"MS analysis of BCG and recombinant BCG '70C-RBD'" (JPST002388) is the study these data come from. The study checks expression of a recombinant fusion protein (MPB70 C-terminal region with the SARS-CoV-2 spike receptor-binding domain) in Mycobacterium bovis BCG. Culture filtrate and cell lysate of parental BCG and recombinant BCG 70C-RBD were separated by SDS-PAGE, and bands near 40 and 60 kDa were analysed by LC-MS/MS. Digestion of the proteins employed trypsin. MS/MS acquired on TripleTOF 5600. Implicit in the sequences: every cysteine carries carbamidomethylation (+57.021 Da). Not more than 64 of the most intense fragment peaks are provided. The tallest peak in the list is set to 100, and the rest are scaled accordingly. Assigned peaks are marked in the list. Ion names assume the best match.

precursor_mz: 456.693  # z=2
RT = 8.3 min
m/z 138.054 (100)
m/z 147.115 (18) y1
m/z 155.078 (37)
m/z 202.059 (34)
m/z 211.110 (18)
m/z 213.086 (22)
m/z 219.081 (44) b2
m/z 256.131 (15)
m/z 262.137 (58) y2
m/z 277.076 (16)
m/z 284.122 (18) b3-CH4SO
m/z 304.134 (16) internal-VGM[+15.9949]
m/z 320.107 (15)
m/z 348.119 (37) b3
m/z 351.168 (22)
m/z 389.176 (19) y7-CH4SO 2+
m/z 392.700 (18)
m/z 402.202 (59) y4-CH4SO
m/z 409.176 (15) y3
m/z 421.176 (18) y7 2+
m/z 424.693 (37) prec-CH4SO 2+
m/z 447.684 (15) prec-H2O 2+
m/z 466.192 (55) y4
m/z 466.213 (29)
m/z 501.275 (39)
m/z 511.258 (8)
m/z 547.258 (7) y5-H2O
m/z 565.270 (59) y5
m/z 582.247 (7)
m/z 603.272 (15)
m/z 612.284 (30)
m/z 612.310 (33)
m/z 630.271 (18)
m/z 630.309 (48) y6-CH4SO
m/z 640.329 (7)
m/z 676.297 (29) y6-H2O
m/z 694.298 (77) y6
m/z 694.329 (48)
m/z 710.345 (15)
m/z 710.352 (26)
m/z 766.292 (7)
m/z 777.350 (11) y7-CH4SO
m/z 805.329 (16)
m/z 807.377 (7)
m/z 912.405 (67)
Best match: AM[+15.9949]EVGM[+15.9949]DK [high, 99%]
Mods: oxidation on M2 and oxidation on M6
Calculated monoisotopic mass: 911.3729 Da
Intensity explained: 49%
Backbone bonds with an ion: 7 of 7
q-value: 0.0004
Order not fixed by the main ion series: none